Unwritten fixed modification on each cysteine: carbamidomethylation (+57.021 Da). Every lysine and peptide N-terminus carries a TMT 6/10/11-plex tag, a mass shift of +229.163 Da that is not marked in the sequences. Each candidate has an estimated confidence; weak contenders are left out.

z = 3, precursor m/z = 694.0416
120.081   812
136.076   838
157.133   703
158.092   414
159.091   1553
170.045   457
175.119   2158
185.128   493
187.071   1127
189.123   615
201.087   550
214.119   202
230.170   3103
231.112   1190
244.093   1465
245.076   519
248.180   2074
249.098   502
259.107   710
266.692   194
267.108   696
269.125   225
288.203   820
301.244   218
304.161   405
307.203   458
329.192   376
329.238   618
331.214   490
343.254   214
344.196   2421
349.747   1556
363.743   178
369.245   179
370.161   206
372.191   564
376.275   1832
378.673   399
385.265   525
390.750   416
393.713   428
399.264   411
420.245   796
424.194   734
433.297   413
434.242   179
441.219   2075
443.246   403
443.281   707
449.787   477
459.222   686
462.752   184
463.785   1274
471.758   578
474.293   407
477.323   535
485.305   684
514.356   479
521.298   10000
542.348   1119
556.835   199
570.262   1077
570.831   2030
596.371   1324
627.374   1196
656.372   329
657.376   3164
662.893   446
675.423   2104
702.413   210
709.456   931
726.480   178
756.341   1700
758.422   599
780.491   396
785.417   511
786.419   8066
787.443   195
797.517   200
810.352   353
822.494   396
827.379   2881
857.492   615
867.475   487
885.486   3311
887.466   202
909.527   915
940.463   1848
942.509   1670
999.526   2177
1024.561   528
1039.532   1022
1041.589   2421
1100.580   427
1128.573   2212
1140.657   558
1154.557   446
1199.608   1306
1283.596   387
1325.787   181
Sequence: RINLAEDVLAWEHER
Match confidence: 99%
Could also be: none in contention
PTMs: only the fixed ones
Molecular formula: C89[13C]4H147N26[15N]O27
Precursor mass error: -1.7 ppm
Explained intensity: 43%
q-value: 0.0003
Protein: BOS complex subunit NCLN (NCLN, Q969V3)
Residues: 360-374
Species: Homo sapiens
Measured neutral mass: 2079.103 Da
Order not fixed by the main ion series: R1-N3
Fragment matches: 158.092: y1-NH3 | 159.091: immonium W | 175.119: y1 | 230.170: tag ion | 304.161: y2 | 307.203: b3++ | 363.743: b4++ | 370.161: y5-NH3++ | 378.673: y5++ | 390.750: b5-NH3++ | 399.264: b5++ | 424.194: y3-NH3 | 441.219: y3 | 463.785: b6++ | 521.298: b7++ | 570.262: y4 | 570.831: b8++ | 596.371: b3-NH3 | 627.374: b9++ | 662.893: b10++ | 709.456: b4-NH3 | 726.480: b4 | 756.341: y5 | 780.491: b5-NH3 | 797.517: b5 | 810.352: y6-NH3 | 827.379: y6 | 909.527: b6-NH3 | 940.463: y7 | 1024.561: b7-NH3 | 1039.532: y8 | 1041.589: b7 | 1140.657: b8 | 1154.557: y9 | 1283.596: y10

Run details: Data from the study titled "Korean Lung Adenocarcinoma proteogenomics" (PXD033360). Biological source: Homo sapiens. The sample: material: lung tissue; clinical group: never-smoker lung adenocarcinoma without EGFR or ALK alteration; extract: tryptic peptides, high-pH reversed-phase fraction, global proteome; fraction: 14. enzyme=trypsin. The measurements used Q Exactive as the mass spectrometer and HCD for fragmentation.